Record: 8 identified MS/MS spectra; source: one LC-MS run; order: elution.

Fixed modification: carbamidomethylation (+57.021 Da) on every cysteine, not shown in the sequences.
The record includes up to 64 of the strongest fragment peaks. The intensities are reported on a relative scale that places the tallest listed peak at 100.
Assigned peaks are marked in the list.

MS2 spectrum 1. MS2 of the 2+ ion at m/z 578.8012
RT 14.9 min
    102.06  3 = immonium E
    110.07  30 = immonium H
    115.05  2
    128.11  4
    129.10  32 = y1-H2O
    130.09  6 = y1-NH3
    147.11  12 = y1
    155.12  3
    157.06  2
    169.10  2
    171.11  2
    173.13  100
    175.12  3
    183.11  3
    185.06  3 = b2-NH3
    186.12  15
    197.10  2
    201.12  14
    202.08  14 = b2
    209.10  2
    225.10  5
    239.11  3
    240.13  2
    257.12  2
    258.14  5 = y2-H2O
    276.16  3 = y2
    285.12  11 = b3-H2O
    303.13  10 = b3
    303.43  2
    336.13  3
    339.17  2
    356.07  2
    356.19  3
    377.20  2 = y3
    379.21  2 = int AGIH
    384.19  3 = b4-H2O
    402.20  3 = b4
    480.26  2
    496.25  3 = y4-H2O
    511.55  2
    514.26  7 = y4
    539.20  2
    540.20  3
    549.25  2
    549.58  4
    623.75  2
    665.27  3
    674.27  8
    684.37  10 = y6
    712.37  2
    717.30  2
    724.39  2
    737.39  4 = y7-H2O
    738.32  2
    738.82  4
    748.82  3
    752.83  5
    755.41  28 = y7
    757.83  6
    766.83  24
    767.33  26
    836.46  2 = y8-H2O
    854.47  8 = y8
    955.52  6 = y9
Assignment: SNTVAGIHTEK [99%]
Error: -0.5 ppm; Order taken from the database: S1-N2, G6-I7

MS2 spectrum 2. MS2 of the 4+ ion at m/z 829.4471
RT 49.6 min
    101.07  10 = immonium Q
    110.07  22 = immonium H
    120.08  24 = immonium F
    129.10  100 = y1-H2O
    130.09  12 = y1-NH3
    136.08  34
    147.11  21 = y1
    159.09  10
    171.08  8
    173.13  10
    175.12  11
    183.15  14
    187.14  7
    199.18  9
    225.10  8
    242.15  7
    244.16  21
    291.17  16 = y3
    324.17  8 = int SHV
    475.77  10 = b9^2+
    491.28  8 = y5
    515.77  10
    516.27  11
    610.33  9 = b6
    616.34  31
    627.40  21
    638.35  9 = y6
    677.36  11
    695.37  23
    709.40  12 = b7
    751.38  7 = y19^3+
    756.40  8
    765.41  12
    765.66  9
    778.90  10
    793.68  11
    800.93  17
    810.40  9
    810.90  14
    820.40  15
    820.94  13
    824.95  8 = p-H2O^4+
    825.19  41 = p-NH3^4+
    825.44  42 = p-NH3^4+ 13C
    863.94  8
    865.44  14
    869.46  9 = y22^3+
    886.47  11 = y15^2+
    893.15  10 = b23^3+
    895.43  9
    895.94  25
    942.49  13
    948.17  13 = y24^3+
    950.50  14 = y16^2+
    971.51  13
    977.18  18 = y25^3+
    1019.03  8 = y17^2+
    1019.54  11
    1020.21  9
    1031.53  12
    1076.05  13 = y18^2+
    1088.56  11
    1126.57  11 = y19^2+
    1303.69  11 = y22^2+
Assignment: SGLKSHVLQLTNHQVHRLEEELQFSLGSK [99%]
Error: +1.9 ppm; Order taken from the database: S1-K4, L8-Q9, V15-Q23, S25-L26, G27-S28

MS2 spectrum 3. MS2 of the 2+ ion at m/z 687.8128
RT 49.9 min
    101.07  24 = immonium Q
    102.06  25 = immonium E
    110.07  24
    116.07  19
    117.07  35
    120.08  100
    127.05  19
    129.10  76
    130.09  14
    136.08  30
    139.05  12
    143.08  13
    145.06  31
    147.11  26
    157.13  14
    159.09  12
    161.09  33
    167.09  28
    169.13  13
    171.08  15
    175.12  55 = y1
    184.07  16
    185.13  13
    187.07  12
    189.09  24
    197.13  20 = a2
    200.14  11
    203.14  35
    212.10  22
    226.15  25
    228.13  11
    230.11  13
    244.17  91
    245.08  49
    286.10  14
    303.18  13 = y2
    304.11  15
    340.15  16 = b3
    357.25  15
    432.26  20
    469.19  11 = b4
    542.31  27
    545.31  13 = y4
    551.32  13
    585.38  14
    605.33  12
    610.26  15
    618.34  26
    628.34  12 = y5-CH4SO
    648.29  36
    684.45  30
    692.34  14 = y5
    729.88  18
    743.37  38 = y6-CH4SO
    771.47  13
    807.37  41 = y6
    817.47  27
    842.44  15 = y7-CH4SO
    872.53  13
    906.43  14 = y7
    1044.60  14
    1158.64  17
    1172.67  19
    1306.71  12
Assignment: [Gln->pyro-Glu]-QIDEVDM[Oxidation]ELQR [90%]
Error: -1.6 ppm; Order taken from the database: Q1-D3, E8-L9

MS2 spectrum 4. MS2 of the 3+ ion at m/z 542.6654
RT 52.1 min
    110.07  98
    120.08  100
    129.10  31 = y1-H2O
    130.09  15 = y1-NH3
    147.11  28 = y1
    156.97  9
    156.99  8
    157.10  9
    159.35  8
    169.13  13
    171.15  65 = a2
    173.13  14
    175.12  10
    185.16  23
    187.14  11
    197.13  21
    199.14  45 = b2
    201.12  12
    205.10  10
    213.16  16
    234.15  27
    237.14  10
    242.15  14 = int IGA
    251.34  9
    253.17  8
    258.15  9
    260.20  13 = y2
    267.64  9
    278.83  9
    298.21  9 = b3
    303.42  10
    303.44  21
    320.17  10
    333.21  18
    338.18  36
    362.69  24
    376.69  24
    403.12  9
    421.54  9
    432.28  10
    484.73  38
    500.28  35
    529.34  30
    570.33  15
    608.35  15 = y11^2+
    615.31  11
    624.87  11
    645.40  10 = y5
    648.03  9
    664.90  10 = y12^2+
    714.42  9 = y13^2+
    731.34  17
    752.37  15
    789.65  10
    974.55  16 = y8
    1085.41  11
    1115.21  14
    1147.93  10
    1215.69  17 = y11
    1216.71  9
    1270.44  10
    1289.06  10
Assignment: VVVIGALETVQKELK [99%]
Error: -1.2 ppm; Order taken from the database: G5-L7, E8-V10, Q11-E13

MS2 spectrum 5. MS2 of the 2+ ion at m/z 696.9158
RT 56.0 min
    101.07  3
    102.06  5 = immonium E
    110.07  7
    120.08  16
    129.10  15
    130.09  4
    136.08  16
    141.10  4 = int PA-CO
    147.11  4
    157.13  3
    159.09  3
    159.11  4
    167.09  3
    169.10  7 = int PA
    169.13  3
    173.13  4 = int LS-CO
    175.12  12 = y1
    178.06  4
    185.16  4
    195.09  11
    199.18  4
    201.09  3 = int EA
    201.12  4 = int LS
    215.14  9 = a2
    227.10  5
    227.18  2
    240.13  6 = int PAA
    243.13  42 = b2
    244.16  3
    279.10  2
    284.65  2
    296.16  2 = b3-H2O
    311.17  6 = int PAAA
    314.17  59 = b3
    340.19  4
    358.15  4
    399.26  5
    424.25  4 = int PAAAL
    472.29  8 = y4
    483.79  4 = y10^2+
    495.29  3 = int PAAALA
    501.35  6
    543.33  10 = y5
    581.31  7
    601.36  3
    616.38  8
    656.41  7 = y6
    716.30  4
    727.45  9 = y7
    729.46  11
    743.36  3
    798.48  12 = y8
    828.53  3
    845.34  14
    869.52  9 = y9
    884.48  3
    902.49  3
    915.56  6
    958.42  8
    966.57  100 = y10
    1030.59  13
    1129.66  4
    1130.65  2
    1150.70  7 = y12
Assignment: LEALPAAALAPLSR [99%]
Error: +2.4 ppm; Order taken from the database: L1-E2, P11-S13
Further peaks fit a co-eluting peptide: GHYTEGAELVDSVLDVVRK, 3+, precursor 696.37. Ions: y1 147.11, b2 195.09, b3 358.15, y4 501.35, y5 616.38, b7 716.30, y6 729.46, y7 828.53, b8 845.34, y8 915.56, b9 958.42, y9 1030.59, y10 1129.66

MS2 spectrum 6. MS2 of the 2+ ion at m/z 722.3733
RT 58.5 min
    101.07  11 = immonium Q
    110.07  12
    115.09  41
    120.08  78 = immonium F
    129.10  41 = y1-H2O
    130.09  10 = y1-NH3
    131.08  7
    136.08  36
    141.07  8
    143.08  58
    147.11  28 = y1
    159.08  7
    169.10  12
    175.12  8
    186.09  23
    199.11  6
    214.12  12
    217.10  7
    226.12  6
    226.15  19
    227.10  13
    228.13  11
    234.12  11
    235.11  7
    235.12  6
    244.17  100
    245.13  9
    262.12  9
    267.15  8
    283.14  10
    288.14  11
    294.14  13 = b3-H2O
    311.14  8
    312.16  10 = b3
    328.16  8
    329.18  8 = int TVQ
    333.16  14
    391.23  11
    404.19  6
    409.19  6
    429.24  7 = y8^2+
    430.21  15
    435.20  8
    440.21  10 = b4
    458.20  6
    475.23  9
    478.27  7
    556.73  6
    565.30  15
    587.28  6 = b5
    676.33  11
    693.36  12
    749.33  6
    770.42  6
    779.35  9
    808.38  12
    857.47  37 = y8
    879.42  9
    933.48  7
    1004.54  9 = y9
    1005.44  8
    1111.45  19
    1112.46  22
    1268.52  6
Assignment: [Gln->pyro-Glu]-QTVQFPEANSLVK [90%]
Error: -5.9 ppm; Order taken from the database: Q1-V3, P6-V12

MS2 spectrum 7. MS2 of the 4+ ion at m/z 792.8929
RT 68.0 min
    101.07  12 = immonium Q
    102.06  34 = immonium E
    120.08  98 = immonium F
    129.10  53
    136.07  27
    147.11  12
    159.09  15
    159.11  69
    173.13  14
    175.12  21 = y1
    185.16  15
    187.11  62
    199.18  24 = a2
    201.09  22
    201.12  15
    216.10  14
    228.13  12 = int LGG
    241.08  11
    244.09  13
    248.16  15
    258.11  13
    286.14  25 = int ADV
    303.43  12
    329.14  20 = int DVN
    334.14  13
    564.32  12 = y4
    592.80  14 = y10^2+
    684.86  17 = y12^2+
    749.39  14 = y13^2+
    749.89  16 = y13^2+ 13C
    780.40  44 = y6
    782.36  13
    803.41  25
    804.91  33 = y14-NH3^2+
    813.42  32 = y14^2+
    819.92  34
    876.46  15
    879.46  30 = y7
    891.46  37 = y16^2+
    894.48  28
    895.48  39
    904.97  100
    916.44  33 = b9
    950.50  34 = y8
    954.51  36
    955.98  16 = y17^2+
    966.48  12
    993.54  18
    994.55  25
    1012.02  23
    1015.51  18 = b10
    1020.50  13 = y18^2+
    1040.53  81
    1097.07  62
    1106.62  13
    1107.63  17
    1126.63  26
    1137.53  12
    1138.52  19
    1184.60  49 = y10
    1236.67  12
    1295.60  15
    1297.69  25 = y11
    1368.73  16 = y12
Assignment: LLGGLM[Oxidation]EADVNEEGVQEALSFAVSEFNKR [99%]
Error: -0.6 ppm; Order taken from the database: L1-D9, G14-V15, S20-F21, S24-E25, F26-K28

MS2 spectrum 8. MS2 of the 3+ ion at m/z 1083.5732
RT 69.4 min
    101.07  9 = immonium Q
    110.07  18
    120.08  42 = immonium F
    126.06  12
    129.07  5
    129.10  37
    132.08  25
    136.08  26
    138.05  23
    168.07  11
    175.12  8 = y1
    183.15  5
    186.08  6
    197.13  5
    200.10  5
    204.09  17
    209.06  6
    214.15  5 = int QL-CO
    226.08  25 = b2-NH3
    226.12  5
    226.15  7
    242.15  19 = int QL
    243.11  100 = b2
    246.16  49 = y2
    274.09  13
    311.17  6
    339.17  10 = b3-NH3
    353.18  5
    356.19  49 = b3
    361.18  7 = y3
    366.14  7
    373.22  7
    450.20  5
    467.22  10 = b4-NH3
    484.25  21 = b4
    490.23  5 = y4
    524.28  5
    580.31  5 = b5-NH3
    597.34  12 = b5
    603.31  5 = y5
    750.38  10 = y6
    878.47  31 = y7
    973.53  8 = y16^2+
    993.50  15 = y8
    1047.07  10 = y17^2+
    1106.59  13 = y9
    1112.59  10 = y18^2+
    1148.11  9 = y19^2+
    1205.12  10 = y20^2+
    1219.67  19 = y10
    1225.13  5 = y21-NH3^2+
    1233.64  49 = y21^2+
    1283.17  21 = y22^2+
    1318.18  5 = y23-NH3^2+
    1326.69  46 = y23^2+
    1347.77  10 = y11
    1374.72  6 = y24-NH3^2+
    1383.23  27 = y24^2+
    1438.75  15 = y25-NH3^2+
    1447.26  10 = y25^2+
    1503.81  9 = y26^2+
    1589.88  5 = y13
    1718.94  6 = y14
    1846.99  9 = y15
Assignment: NQLQLSVGNAMFVQEELKLLDKFIEDAR [99%]
Error: +2.1 ppm; Order taken from the database: N1-Q2, E16-L17

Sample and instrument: Protease for the digest: trypsin. MS instrument: Q Exactive HF-X.